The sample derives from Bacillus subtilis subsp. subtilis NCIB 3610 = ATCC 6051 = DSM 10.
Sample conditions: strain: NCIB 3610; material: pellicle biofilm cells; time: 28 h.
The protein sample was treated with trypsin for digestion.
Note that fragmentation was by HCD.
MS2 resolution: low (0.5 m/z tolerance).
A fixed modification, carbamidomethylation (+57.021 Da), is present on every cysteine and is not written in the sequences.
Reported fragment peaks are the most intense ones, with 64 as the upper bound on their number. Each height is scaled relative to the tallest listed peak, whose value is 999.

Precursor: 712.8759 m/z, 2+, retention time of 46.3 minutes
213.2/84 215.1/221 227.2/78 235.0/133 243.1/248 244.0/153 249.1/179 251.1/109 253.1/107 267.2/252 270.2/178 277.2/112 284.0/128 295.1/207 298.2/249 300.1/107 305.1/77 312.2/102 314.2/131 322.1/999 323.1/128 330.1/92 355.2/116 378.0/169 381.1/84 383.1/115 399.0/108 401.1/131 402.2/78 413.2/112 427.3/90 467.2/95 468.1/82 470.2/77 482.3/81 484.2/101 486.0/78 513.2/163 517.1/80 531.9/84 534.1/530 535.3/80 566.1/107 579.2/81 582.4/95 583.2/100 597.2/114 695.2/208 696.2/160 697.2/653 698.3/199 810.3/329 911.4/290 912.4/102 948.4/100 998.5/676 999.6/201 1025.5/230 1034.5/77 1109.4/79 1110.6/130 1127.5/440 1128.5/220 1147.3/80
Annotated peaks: y2 322.1, y4 534.1, y5 697.2, y6 810.3, y7 911.4, y8 998.5, y9 1127.5, b3 298.2, b4 427.3, y2-NH3 305.1, y4-NH3 517.1, y9-H2O 1109.4, b6-H2O 597.2, a3 270.2, y5 13C 698.3, y7 13C 912.4, y8 13C 999.6, y9 13C 1128.5
Best candidate: IAIESTIYPDFR (confidence 0.99)
Molecular formula: C66H101N15O20; Calculated mass: 1423.7347 Da; Error: +1.8 ppm; Explained intensity: 49%; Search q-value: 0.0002; From protein: Phage-like element PBSX protein XkdN (xkdN, P54333); Taxon: Bacillus subtilis; Observed mass: 1423.737 Da; Order not fixed by the main ion series: I1-I3, P9-D10, F11-R12